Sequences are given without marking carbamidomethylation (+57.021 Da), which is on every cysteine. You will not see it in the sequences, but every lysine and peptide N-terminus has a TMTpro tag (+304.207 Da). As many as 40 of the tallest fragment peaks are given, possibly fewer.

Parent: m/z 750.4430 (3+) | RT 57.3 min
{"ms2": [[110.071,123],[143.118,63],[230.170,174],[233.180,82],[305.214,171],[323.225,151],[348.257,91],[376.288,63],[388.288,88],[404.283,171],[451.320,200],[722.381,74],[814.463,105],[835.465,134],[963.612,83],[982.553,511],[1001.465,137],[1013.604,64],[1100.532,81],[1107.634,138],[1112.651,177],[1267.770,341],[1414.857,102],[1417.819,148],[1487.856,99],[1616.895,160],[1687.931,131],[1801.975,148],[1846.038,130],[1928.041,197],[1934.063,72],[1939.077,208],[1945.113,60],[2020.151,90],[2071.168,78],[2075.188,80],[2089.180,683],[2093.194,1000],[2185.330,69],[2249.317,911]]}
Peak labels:
451.320 → y1
814.463 → y4
982.553 → y6
1414.857 → y7
1846.038 → y11
404.283 → b1
722.381 → b4
835.465 → b5
1267.770 → b6
376.288 → a1
2249.317 → p
305.214 → tag ion
Assignment: VTCGIKPASFEK (confidence 99%)
Modifications: only the fixed ones
Monoisotopic mass: 2248.3071 Da
Backbone bonds with an ion: 6 of 11
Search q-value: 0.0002
Stretches of unproven order: T2-G4, P7-A8, S9-E11

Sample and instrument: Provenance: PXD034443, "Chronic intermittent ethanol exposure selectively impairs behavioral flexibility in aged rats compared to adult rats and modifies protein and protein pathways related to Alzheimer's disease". The sample comes from Rattus norvegicus. Recorded for this sample: material: hippocampus; time: young adult (8 weeks old at start); tmt mix: ethanol gavage and water gavage rats; fraction: 16. The digestion used trypsin. Instrument of acquisition: Q Exactive HF.